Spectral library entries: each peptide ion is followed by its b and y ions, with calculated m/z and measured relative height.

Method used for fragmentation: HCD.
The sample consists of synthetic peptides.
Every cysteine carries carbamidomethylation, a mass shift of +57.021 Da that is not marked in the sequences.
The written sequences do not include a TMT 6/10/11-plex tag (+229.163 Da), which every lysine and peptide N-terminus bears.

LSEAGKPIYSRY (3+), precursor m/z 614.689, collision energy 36
182.081[10.0%] = y1
338.182[4.0%] = y2
343.254[35.0%] = b1
425.214[10.0%] = y3
430.286[13.0%] = b2
522.826[100.0%] = b6(2+)
559.329[38.0%] = b3
571.353[10.0%] = b7(2+)
588.278[12.0%] = y4
627.895[45.0%] = b8(2+)
630.366[15.0%] = b4
642.369[23.0%] = y9(2+)
687.387[14.0%] = b5
706.890[6.0%] = y10(2+)
709.426[17.0%] = b9(2+)
750.406[31.0%] = y11(2+)
752.942[31.0%] = b10(2+)
798.414[62.0%] = y6
1212.694[5.0%] = y8
1283.731[6.0%] = y9

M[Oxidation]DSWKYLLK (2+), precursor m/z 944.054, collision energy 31
376.276[53.0%] = y1
377.206[7.0%] = b1
489.360[29.0%] = y2
492.233[17.0%] = b2
579.265[5.0%] = b3
602.444[12.0%] = y3
654.926[9.0%] = y6(2+)
698.442[100.0%] = y7(2+)
755.955[14.0%] = y8(2+)
756.420[19.0%] = b8(2+)
765.507[17.0%] = y4
1285.665[8.0%] = b6
1308.844[11.0%] = y6
1395.876[29.0%] = y7
1398.749[7.0%] = b7
1510.903[8.0%] = y8

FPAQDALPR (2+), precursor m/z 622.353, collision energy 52
175.119[79.6%] = y1
272.172[67.3%] = y2
377.239[100.0%] = b1
385.256[7.1%] = y3
456.293[71.4%] = y4
474.291[8.2%] = b2
545.328[30.6%] = b3
571.320[5.1%] = y5
673.387[5.1%] = b4
699.378[2.0%] = y6
770.416[4.1%] = y7
788.414[28.6%] = b5
859.451[3.1%] = b6
867.468[5.1%] = y8

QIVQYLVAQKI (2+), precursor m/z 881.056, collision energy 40
358.229[100.0%] = b1
471.313[58.0%] = b2
489.360[22.0%] = y2
570.381[38.0%] = b3
617.418[16.0%] = y3
688.456[33.0%] = y4
698.440[43.0%] = b4
787.524[18.0%] = y5
815.508[2.0%] = b10(2+)
861.503[26.0%] = b5
900.608[11.0%] = y6
974.587[18.0%] = b6
1063.671[7.0%] = y7
1073.656[9.0%] = b7
1144.693[4.0%] = b8
1191.730[5.0%] = y8
1272.751[2.0%] = b9
1290.798[4.0%] = y9
1403.882[1.0%] = y10

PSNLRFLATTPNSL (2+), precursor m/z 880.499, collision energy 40
132.102[100.0%] = y1
219.134[42.8%] = y2
327.223[7.1%] = b1
333.177[34.3%] = y3
414.255[31.4%] = b2
430.230[85.7%] = y4
528.298[90.0%] = b3
529.321[31.4%] = b7(2+)
531.277[15.7%] = y5
564.840[35.7%] = b8(2+)
615.364[42.8%] = b9(2+)
641.382[44.3%] = b4
665.888[41.4%] = b10(2+)
714.414[11.4%] = b11(2+)
771.435[44.3%] = b12(2+)
797.483[24.3%] = b5
1057.636[18.6%] = b7
1128.673[18.6%] = b8
1229.720[20.0%] = b9
1330.768[21.4%] = b10

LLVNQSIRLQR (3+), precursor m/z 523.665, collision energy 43
175.119[64.0%] = y1
286.685[1.0%] = y4(2+)
303.178[12.0%] = y2
343.254[60.0%] = b1
386.743[3.0%] = y6(2+)
416.262[21.0%] = y3
450.772[4.0%] = y7(2+)
456.338[100.0%] = b2
507.794[5.0%] = y8(2+)
555.407[33.0%] = b3
557.328[7.0%] = y9(2+)
577.366[8.0%] = b8(2+)
613.870[14.0%] = y10(2+)
633.908[1.0%] = b9(2+)
669.450[19.0%] = b4
697.938[6.0%] = b10(2+)
772.479[2.0%] = y6
797.508[3.0%] = b5
884.540[5.0%] = b6
1014.580[2.0%] = y8

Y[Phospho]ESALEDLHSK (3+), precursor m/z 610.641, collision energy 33
300.687[68.0%] = y3(2+)
357.229[37.0%] = y4(2+)
376.276[34.0%] = y1
414.742[17.0%] = y5(2+)
463.308[100.0%] = y2
473.200[2.0%] = b1
479.264[6.0%] = y6(2+)
535.806[2.0%] = y7(2+)
571.324[3.0%] = y8(2+)
600.367[46.0%] = y3
602.242[3.0%] = b2
679.362[2.0%] = y10(2+)
684.308[15.0%] = b9(2+)
689.274[4.0%] = b3
713.451[3.0%] = y4
727.824[6.0%] = b10(2+)
760.312[28.0%] = b4
828.478[4.0%] = y5
873.396[18.0%] = b5
957.520[3.0%] = y6
1002.438[9.0%] = b6
1117.465[45.0%] = b7
1230.549[21.0%] = b8

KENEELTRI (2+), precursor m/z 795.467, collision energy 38
288.203[16.0%] = y2
389.251[38.0%] = y3
480.282[37.0%] = b4(2+)
502.335[69.0%] = y4
544.803[100.0%] = b5(2+)
587.428[39.0%] = b1
601.345[55.0%] = b6(2+)
631.377[62.0%] = y5
651.869[58.0%] = b7(2+)
716.471[33.0%] = b2
729.919[96.0%] = b8(2+)
760.420[13.0%] = y6
830.514[16.0%] = b3
874.463[49.0%] = y7
959.556[41.0%] = b4
1003.505[23.0%] = y8
1088.599[54.0%] = b5
1201.683[15.0%] = b6
1302.731[19.0%] = b7

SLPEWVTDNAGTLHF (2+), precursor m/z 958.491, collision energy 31
303.145[100.0%] = y2
317.202[29.0%] = b1
416.229[26.0%] = y3
430.286[60.0%] = b2
517.277[4.0%] = y4
574.298[10.0%] = y5
645.336[5.0%] = y6
656.382[17.0%] = b4
759.378[14.0%] = y7
842.461[23.0%] = b5
874.405[5.0%] = y8
875.952[15.0%] = b14(2+)
941.529[30.0%] = b6
975.453[8.0%] = y9
1042.577[8.0%] = b7
1157.604[23.0%] = b8
1260.601[3.0%] = y11
1271.647[6.0%] = b9
1342.684[7.0%] = b10
1486.696[6.0%] = y13
1500.753[11.0%] = b12
1613.837[8.0%] = b13

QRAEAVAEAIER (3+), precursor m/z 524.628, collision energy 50
175.119[100.0%] = y1
257.669[19.0%] = b2(2+)
293.187[4.0%] = b3(2+)
304.162[12.0%] = y2
357.708[39.0%] = b4(2+)
358.229[25.0%] = b1
393.227[25.0%] = b5(2+)
417.246[8.0%] = y3
442.761[31.0%] = b6(2+)
478.280[33.0%] = b7(2+)
488.283[31.0%] = y4
514.330[2.0%] = b2
542.801[36.0%] = b8(2+)
578.320[5.0%] = b9(2+)
585.367[1.0%] = b3
617.325[13.0%] = y5
688.362[22.0%] = y6
699.383[5.0%] = b11(2+)
714.410[8.0%] = b4
785.447[8.0%] = b5
787.431[8.0%] = y7
858.468[6.0%] = y8
884.515[5.0%] = b6
955.552[6.0%] = b7
987.511[3.0%] = y9
1058.548[4.0%] = y10
1084.595[7.0%] = b8

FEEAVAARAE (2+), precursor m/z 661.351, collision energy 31
148.060[8.0%] = y1
219.098[25.0%] = y2
375.199[9.0%] = y3
377.239[47.0%] = b1
446.236[10.0%] = y4
506.281[41.0%] = b2
517.273[26.0%] = y5
552.306[100.0%] = b8(2+)
587.825[39.0%] = b9(2+)
616.341[15.0%] = y6
635.324[51.0%] = b3
687.378[51.0%] = y7
706.361[55.0%] = b4
805.429[53.0%] = b5
816.421[40.0%] = y8
876.466[47.0%] = b6
945.464[41.0%] = y9
947.504[30.0%] = b7

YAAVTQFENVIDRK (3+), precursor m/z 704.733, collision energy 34
266.692[100.0%] = y2(2+)
376.276[30.0%] = y1
380.748[1.0%] = y4(2+)
393.234[18.0%] = b1
430.282[3.0%] = y5(2+)
464.271[9.0%] = b2
487.303[36.0%] = y6(2+)
532.377[9.0%] = y2
535.308[15.0%] = b3
551.825[1.0%] = y7(2+)
625.359[5.0%] = y8(2+)
634.376[26.0%] = b4
647.404[3.0%] = y3
689.388[6.0%] = y9(2+)
735.424[8.0%] = b5
739.912[12.0%] = y10(2+)
760.488[3.0%] = y4
789.446[7.0%] = y11(2+)
824.965[9.0%] = y12(2+)
860.483[17.0%] = y13(2+)
863.482[9.0%] = b6
973.599[2.0%] = y6
1010.551[2.0%] = b7
1102.642[2.0%] = y7
1139.593[5.0%] = b8
1253.636[2.0%] = b9
1580.816[3.0%] = b12

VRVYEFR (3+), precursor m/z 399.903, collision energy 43
175.119[100.0%] = y1
243.174[44.0%] = b2(2+)
292.708[7.0%] = b3(2+)
322.187[77.0%] = y2
329.239[44.0%] = b1
374.239[13.0%] = b4(2+)
435.235[6.0%] = y6(2+)
438.761[15.0%] = b5(2+)
451.230[33.0%] = y3
485.340[2.0%] = b2
614.293[37.0%] = y4
713.362[17.0%] = y5